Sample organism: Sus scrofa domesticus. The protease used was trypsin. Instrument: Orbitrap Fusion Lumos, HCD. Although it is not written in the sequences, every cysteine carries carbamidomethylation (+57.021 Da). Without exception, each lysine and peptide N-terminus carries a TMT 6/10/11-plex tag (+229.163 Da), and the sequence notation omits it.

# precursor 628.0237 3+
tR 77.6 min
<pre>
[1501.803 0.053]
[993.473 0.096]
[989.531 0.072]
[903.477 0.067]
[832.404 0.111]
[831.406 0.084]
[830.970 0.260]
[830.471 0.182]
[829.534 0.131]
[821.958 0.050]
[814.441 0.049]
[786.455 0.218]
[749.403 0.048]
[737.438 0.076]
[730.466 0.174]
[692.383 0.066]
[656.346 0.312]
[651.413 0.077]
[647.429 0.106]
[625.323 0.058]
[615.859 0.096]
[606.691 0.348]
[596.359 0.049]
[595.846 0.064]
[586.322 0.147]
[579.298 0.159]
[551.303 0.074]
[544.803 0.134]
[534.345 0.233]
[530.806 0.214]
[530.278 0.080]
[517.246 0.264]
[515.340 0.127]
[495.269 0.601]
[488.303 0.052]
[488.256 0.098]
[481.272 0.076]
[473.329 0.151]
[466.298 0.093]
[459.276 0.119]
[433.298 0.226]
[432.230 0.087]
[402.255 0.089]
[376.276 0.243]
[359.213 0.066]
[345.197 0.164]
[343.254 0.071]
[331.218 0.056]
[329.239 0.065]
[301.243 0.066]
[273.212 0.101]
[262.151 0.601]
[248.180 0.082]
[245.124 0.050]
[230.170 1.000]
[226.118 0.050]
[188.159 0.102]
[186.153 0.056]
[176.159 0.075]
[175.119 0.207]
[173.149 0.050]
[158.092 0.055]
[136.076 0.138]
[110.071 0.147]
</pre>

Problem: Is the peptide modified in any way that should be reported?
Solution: Yes, it has oxidation on M7.

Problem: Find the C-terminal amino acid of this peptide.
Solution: Residue: lysine (K).

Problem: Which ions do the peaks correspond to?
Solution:
m/z 376.276: y1+ +K
m/z 433.298: y2+ +G
m/z 534.345: y3+ +T
m/z 647.429: y4+ +I
m/z 345.197: b1+ +D
m/z 517.246: b3+ +GD
m/z 989.531: b5+ +KD
m/z 495.269: b5++
m/z 544.803: b6++ +V
m/z 730.466: y5-CH4SO+
m/z 829.534: y6-CH4SO+
m/z 606.691: precursor-CH4SO+++
m/z 230.170: whole tag

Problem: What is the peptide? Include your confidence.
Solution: {"DGDKDVM[+15.9949]ITGK": 0.99}